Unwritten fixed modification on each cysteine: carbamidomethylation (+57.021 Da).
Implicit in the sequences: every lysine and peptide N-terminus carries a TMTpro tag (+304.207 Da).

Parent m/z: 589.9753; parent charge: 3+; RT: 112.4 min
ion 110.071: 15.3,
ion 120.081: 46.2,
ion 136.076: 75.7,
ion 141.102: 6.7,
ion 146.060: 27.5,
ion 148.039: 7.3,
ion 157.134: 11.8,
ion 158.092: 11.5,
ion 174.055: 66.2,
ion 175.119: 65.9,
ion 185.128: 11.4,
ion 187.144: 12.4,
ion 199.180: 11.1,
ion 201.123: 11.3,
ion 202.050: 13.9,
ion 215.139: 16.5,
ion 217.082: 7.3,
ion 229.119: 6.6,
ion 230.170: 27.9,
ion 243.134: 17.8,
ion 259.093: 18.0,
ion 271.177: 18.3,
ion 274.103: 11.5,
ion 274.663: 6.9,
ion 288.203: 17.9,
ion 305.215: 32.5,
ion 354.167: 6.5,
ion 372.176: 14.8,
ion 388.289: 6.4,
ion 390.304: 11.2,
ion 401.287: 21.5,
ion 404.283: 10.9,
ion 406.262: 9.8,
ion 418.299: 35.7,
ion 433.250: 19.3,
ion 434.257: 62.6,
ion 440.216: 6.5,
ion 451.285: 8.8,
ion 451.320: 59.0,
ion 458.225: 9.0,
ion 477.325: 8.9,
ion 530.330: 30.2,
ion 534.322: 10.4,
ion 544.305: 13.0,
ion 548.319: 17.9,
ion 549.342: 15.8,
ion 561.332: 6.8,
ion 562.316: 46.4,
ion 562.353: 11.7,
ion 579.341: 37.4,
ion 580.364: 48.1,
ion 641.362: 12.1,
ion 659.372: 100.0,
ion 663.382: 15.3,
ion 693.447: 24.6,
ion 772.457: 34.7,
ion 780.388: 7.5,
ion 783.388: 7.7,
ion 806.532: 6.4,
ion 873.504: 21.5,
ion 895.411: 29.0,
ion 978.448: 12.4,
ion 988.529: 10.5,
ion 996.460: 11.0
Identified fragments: y1+ at 175.119, y2+ at 288.203, y3+ at 401.287, y4+ at 530.330, y5+ at 659.372, y6+ at 772.457, y7+ at 873.504, y8+ at 988.529, b1+ at 434.257, b2+ at 562.316, b3+ at 780.388, b4+ at 895.411, b5+ at 996.460, y1-NH3+ at 158.092, y2-NH3+ at 271.177, y5-H2O+ at 641.362, b2-H2O+ at 544.305, b5-H2O+ at 978.448, a1+ at 406.262, a2+ at 534.322, internal IEE-H2O at 354.167, internal IEE at 372.176, intact tag at 305.215
Best hit: EQW(+31.99)DTIEELIR 90%
Calculated monoisotopic mass: 1766.9011 Da
Precursor error: +1.7 ppm
Intensity explained: 43%
Backbone bonds with an ion: 10 of 10
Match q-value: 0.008
Protein: 2,4-dienoyl-CoA reductase [(3E)-enoyl-CoA-producing], mitochondrial (DECR1, Q16698)
Position in protein: 320-330
Measured neutral mass: 1766.904 Da

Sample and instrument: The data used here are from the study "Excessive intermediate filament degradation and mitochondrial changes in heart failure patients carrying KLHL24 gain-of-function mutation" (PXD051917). The origin of the sample is Homo sapiens. Peptides were produced with trypsin as the protease. The instrument was Orbitrap Exploris 480, and the fragmentation method was HCD.